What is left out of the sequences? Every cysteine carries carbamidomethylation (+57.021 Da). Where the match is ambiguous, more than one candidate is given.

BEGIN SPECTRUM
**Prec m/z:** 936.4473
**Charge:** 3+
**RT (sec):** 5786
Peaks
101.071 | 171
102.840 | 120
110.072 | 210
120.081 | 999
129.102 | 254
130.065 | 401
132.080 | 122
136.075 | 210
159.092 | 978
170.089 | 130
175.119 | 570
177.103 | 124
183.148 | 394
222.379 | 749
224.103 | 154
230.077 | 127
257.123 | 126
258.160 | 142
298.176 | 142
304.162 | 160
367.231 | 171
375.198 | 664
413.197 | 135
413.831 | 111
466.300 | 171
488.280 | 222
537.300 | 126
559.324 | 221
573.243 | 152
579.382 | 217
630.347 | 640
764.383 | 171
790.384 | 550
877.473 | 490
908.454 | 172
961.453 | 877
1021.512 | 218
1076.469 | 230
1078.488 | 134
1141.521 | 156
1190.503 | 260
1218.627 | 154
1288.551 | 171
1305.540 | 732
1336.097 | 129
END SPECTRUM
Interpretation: [Carbamyl]-TPLSDTLHLPVWVDNDGNCAALAER (prob. 99%)
Modifications: carbamylation on the N-terminus; Molecular formula: C120H187N35O41S; Intensity explained: 53%; Taxon: Homo sapiens
Interpreted peaks: 175.119 y1+ +R; 304.162 y2+ +E; 375.198 y3+ +A; 488.280 y4+ +L; 559.324 y5+ +A; 630.347 y6+ +A; 790.384 y7+ +C; 961.453 y9+ +GN; 1076.469 y10+ +D; 1190.503 y11+ +N; 1305.540 y12+ +D; 908.454 b8+; 1021.512 b9+ +L; 224.103 b2-H2O+; 230.077 int. DN; 298.176 int. PLS; 110.072 Imm-H; 159.092 Imm-W

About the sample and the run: Source species: Homo sapiens. Conditions of this sample: material: liver tissue; method: LC-MS/MS, Q Exactive HF. Digestion: trypsin. Peptide fragmentation: HCD.